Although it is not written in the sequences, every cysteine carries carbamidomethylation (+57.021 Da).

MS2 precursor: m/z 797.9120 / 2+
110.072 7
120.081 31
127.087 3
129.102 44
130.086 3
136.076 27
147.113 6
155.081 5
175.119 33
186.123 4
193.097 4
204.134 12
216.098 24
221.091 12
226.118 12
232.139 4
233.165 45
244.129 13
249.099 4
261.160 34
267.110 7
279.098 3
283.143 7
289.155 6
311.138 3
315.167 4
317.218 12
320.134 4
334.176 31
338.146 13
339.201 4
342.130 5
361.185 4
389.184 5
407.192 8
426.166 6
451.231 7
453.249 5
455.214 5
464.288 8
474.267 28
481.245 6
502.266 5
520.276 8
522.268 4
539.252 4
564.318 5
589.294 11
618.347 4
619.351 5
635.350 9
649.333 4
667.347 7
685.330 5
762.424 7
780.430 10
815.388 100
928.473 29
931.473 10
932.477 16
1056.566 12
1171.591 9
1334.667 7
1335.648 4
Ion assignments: y1 at 175.119, y3 at 361.185, y4 at 474.267, y5 at 589.294, y7 at 815.388, y8 at 928.473, y9 at 1056.566, y10 at 1171.591, y11 at 1334.667, b2 at 261.160, b4 at 539.252, b5 at 667.347, b6 at 780.430, y9-NH3++ at 520.276, b5-H2O at 649.333, b6-H2O at 762.424, a2 at 233.165, int DK at 244.129, int YD at 279.098, int FY-CO at 283.143, int FY at 311.138, int PED at 342.130, int YDK at 407.192, int FYD at 426.166, int LPED at 455.214, imm(F) at 120.081, imm(Y) at 136.076
Peptide call: LFYDKLPEDIADR
Confidence: very strong
Theoretical neutral mass: 1593.8039 Da
Precursor mass error: +3.5 ppm
Intensity explained: 59%
Organism: Neurospora crassa
Measured neutral mass: 1593.809 Da
Residues whose order the peaks leave open: L1-F2, P7-E8, A11-D12

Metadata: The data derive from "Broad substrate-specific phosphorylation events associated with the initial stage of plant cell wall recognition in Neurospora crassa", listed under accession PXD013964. This one is from Neurospora crassa. Sample details: strain: FGSC 2489; genotype: wild type; medium: Vogel's salts, pre-grown on 2% sucrose; treatment: glucomannodextrins; dose: 2 mM; time: 2 minute. Digested with trypsin. The mass spectrometer used for acquisition was Q Exactive.